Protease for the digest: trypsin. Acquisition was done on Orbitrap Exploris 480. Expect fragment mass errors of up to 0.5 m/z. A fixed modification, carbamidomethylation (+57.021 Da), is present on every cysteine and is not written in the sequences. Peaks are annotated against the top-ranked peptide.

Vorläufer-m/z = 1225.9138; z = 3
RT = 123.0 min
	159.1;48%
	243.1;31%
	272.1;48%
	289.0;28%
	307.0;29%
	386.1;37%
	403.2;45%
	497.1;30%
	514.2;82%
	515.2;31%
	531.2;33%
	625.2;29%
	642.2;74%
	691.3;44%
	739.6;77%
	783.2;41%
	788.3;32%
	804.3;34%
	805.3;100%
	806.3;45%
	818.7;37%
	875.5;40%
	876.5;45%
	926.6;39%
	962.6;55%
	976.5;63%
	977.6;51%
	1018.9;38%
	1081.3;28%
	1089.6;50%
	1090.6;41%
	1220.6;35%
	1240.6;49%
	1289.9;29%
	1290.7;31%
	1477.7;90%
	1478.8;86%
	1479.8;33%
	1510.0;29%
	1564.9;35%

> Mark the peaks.
- 307.0: y2
- 691.3: y5
- 804.3: y6
- 875.5: y7
- 976.5: y8
- 1089.6: y9
- 1477.7: y12
- 1564.9: y13
- 926.6: y16++
- 1018.9: y18++
- 1240.6: y21++
- 1289.9: y22++
- 289.0: b2
- 531.2: b4
- 386.1: b3-NH3
- 514.2: b4-NH3
- 805.3: b6-NH3
- 1081.3: b8-NH3
- 159.1: imm(W)
- 515.2: b4-NH3 isotope
- 806.3: b6-NH3 isotope
- 1090.6: y9 isotope
- 1478.8: y12 isotope

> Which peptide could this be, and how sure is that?
QCNQQYFEVEQWLATDASPYQLTAIRDLCK (almost certain, 99%)

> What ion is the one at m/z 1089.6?
Ion: y9. m/z: 1089.6. Corresponds to the last 9 residues (LTAIRDLCK), charge 1+.